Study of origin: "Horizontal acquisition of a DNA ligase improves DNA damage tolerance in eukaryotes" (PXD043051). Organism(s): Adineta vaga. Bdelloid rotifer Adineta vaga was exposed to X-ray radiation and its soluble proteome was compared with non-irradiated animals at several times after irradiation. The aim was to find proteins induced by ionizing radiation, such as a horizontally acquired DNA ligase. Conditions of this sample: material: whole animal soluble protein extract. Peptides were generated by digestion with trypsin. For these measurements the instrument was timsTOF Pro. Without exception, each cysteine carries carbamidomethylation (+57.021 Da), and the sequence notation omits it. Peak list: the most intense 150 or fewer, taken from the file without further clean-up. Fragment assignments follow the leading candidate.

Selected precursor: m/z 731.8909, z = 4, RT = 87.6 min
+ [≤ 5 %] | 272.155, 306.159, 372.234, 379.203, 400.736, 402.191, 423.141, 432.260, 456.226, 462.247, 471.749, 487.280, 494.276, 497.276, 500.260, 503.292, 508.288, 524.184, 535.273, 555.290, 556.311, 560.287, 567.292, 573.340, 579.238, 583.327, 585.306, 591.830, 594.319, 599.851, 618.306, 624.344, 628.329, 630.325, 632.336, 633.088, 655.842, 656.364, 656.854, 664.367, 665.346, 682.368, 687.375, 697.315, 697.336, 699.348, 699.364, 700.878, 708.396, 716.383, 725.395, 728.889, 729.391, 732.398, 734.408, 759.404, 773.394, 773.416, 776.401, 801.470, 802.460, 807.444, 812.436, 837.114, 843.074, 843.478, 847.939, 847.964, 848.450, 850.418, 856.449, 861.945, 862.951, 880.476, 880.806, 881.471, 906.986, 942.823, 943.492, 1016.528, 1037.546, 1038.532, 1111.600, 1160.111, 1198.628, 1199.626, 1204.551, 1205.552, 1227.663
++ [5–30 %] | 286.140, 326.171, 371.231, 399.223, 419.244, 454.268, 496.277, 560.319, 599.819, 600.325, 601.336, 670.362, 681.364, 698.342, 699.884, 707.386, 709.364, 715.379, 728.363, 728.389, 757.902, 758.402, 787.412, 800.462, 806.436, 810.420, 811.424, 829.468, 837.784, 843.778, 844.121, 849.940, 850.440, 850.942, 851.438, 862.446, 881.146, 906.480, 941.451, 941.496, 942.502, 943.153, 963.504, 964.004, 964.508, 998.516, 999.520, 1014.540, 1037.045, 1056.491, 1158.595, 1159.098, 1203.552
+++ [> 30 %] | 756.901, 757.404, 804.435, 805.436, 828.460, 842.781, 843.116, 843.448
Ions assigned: 432.260 -> y4 | 503.292 -> y5 +A | 560.319 -> y6 +G | 707.386 -> y7 +F | 804.435 -> y8 +P | 941.496 -> y9 +H | 998.516 -> y10 +G | 1111.600 -> y11 +I | 556.311 -> y11 2+ | 1198.628 -> y12 +S | 599.819 -> y12 2+ | 656.364 -> y13 2+ +L | 699.884 -> y14 2+ +S | 728.389 -> y15 2+ +G | 756.901 -> y16 2+ +G | 849.940 -> y17 2+ +W | 906.480 -> y18 2+ +L | 963.504 -> y19 2+ +N | 1037.045 -> y20 2+ +F | 1158.595 -> y22 2+ +DK | 810.420 -> y23 3+ +L | 842.781 -> y24 3+ +P | 880.476 -> y25 3+ +I | 286.140 -> b3 +VGE | 399.223 -> b4 +I | 496.277 -> b5 +P | 787.412 -> y8-NH3 | 462.247 -> y9-H2O 2+ | 371.231 -> a4 | 326.171 -> PLD internal | 454.268 -> PLDK internal | 601.336 -> PLDKF internal | 715.379 -> PLDKFN internal | 372.234 -> a4 isotope | 497.276 -> b5 isotope | 600.325 -> y12 2+ isotope | 716.383 -> PLDKFN internal isotope | 728.889 -> y15 2+ isotope | 729.391 -> y15 2+ 2nd isotope | 757.404 -> y16 2+ isotope | 757.902 -> y16 2+ 2nd isotope | 758.402 -> y16 2+ 3rd isotope | 805.436 -> y8 isotope | 806.436 -> y8 2nd isotope | 807.444 -> y8 3rd isotope | 843.116 -> y24 3+ isotope | 843.448 -> y24 3+ 2nd isotope | 843.778 -> y24 3+ 3rd isotope | 850.440 -> y17 2+ isotope | 850.942 -> y17 2+ 2nd isotope | 851.438 -> y17 2+ 3rd isotope | 880.806 -> y25 3+ isotope | 881.146 -> y25 3+ 2nd isotope | 906.986 -> y18 2+ isotope | 942.502 -> y9 isotope | 964.004 -> y19 2+ isotope | 964.508 -> y19 2+ 2nd isotope | 999.520 -> y10 isotope | 1037.546 -> y20 2+ isotope | 1159.098 -> y22 2+ isotope | 1199.626 -> y12 isotope
Shortlist:
  VGEIPLDKFNLWGGSLSIGHPFGATGVR (0.99)
Elemental formula: C135H206N36O37
Intensity explained: 68%
Bond coverage: 21 of 27
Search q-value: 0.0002
Precursor neutral mass: 2923.534 Da
Stretches of unproven order: V1-E3, D7-K8, T25-R28
Another precursor seems to contribute: TCFDMLYDLMR, charge 2, m/z 732.82; its peaks: 306.159 -> y2 | 419.244 -> y3 | 524.184 -> b4 | 697.336 -> y5 | 1056.491 -> y8 | 1203.552 -> y9